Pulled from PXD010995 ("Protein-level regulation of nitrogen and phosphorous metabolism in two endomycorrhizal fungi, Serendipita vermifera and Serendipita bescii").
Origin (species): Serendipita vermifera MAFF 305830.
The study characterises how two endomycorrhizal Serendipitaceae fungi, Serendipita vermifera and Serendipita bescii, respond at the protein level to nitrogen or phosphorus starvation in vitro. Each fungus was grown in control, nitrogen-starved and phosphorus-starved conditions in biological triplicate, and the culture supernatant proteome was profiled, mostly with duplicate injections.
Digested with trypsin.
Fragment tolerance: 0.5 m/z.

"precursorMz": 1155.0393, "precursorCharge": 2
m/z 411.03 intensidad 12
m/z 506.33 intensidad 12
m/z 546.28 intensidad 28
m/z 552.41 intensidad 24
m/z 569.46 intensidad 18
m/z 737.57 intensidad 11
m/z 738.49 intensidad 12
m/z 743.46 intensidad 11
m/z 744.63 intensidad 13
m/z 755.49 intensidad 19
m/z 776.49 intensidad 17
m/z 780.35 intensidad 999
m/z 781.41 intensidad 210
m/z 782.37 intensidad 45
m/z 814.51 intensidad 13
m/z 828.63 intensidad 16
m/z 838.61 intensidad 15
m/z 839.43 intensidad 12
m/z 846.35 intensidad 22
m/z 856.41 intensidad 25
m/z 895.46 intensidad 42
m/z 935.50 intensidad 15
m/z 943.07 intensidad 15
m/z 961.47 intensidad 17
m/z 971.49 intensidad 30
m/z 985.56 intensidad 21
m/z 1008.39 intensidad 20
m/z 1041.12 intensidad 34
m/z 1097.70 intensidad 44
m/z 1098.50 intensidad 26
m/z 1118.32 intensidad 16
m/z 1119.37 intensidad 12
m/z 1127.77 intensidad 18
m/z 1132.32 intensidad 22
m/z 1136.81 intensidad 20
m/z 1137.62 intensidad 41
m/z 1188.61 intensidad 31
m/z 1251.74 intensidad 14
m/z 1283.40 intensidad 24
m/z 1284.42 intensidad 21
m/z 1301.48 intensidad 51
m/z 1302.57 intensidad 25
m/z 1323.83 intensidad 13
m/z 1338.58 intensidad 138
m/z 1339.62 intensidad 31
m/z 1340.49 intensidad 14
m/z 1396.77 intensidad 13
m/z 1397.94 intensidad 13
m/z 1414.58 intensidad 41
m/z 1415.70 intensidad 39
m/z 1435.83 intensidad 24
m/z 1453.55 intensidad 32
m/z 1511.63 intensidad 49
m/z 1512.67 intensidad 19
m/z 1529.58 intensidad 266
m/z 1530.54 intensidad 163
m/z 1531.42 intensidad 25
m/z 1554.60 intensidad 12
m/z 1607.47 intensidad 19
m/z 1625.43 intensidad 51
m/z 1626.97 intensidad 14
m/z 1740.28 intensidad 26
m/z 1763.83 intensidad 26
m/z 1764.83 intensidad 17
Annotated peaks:
- 546.28: y5
- 552.41: b5-17
- 780.35: y7
- 781.41: y7+i
- 856.41: b8
- 895.46: y8
- 971.49: b9
- 1041.12: y20(2+)
- 1137.62: y10
- 1283.40: b13-18
- 1301.48: b13
- 1302.57: b13+i
- 1338.58: y13
- 1339.62: y13+i
- 1414.58: b14
- 1415.70: b14+i
- 1453.55: y14
- 1511.63: b15-18
- 1529.58: b15
- 1530.54: b15+i
- 1763.83: b17
- 1764.83: b17+i
Candidates:
* DLINIDATDSGGELDPHGADQR	0.99
Elemental formula: C94H149N29O39
Explained intensity: 74%
Cleavages seen: 8 of 21
Organism: Serendipita vermifera
Order not fixed by the main ion series: D1-L2, I3-T8, S10-G12, P16-H17, G18-R22